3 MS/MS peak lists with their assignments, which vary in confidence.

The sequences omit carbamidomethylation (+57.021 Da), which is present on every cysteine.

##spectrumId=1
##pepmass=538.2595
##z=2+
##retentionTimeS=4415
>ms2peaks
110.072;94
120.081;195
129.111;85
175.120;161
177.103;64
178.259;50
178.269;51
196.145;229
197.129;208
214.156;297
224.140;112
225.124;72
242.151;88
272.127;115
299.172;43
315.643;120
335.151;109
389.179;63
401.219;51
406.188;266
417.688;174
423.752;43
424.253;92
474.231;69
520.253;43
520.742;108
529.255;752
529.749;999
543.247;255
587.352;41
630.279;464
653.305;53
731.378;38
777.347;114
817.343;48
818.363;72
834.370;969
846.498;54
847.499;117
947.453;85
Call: QLGFSHACR, firm
Chemical formula: C45H70N16O13S; Calculated mass: 1074.5029 Da; Error: +1.4 ppm; Share of listed intensity explained: 81%; Cleavages seen: 8 of 8; Species: Rhizobium etli; Observed mass: 1074.504 Da
Marked peaks: 175.12: y1 | 335.15: y2 | 406.19: y3 | 543.25: y4 | 272.13: y4++ | 630.28: y5 | 315.64: y5++ | 777.35: y6 | 389.18: y6++ | 834.37: y7 | 417.69: y7++ | 947.45: y8 | 474.23: y8++ | 242.15: b2 | 299.17: b3 | 817.34: y7-NH3 | 224.14: b2-H2O | 225.12: b2-NH3 | 653.31: b6-NH3 | 214.16: a2 | 529.26: p-H2O++ | 529.75: p-NH3++ | 110.07: Imm-H | 120.08: Imm-F

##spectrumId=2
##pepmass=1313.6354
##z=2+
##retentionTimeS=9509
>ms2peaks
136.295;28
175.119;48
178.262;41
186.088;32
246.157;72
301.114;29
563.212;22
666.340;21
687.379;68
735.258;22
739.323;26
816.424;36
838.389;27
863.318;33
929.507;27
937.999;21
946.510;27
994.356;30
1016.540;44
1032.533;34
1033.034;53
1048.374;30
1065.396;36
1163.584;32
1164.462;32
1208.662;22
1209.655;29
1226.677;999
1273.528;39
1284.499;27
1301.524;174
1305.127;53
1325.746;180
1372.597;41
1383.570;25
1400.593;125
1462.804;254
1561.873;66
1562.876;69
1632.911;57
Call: NADFDGDQMAVHVPLSLEAQLEAR, firm
Chemical formula: C112H176N32O39S; Calculated mass: 2625.2493 Da; Error: +2.6 ppm; Share of listed intensity explained: 95%; Cleavages seen: 16 of 23; Species: Rhizobium etli; Observed mass: 2625.256 Da
Marked peaks: 175.12: y1 | 246.16: y2 | 687.38: y6 | 816.42: y7 | 929.51: y8 | 1016.54: y9 | 1226.68: y11 | 1325.75: y12 | 1462.80: y13 | 1561.87: y14 | 1632.91: y15 | 946.51: y17++ | 1032.53: y19++ | 1163.58: y21++ | 186.09: b2 | 301.11: b3 | 563.21: b5 | 735.26: b7 | 863.32: b8 | 994.36: b9 | 1065.40: b10 | 1164.46: b11 | 1301.52: b12 | 1400.59: b13 | 1208.66: y11-H2O | 1209.66: y11-NH3 | 938.00: y17-NH3++ | 1048.37: b10-NH3 | 1284.50: b12-NH3 | 1383.57: b13-NH3 | 1273.53: a12 | 1372.60: a13 | 1305.13: p-NH3++ | 1033.03: y19++ 13C | 1562.88: y14 13C

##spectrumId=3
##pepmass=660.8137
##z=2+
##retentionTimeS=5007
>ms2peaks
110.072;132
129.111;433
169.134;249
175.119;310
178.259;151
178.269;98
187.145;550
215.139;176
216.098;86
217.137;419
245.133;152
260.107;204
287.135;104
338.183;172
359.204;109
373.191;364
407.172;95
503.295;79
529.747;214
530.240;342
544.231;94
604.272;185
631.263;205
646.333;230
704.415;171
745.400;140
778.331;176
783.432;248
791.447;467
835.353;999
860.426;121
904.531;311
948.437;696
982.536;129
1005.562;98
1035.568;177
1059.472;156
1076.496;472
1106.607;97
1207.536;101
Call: unidentified
Observed mass: 1319.613 Da

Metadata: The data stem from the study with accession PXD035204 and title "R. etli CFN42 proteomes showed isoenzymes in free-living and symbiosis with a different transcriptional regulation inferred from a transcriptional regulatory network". organism=Rhizobium etli CFN 42. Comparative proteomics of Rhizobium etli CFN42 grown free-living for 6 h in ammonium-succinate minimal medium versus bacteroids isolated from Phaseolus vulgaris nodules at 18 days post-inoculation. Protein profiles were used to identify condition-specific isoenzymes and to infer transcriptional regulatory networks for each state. Sample details: strain: CFN42; material: free-living cells; setting: free-living culture; time: 6 h growth; medium: minimal medium with ammonium chloride and succinate. For digestion, trypsin was used. Spectra from LTQ, fragmentation method HCD.